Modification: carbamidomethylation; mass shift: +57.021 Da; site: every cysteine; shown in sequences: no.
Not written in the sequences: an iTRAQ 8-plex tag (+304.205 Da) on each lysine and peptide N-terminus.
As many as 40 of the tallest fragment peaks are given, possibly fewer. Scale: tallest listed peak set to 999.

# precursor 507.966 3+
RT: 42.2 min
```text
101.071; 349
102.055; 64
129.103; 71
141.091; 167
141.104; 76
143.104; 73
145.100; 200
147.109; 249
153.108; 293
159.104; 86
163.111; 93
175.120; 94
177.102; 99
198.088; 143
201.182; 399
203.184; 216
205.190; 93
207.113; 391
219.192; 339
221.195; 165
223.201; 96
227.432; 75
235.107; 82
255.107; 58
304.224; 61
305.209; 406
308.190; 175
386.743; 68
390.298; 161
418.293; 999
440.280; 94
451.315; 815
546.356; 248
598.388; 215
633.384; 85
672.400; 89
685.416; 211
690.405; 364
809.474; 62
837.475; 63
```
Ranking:
#1 IQSGFSFK 0.99
Modifications: only the fixed ones
Formula: C57[13C]14H112N16[15N]2O18
Theoretical neutral mass: 1520.8812 Da
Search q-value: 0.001
Peak annotations:
m/z 101.071: imm(Q)
m/z 207.113: int FS-CO
m/z 235.107: int FS
m/z 305.209: whole tag
m/z 390.298: a(1)
m/z 418.293: b(1)
m/z 451.315: y(1)
m/z 546.356: b(2)
m/z 598.388: y(2)
m/z 633.384: b(3)
m/z 672.400: b(4)-H2O
m/z 685.416: y(3)
m/z 690.405: b(4)
m/z 809.474: a(5)
m/z 837.475: b(5)

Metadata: Origin (species): Capra hircus. The sample: strain: Anhui white goat; material: ovary; itraq mix: prepubertal and pubertal ovaries. Proteins were proteolysed with trypsin. MS/MS acquired on Q Exactive HF.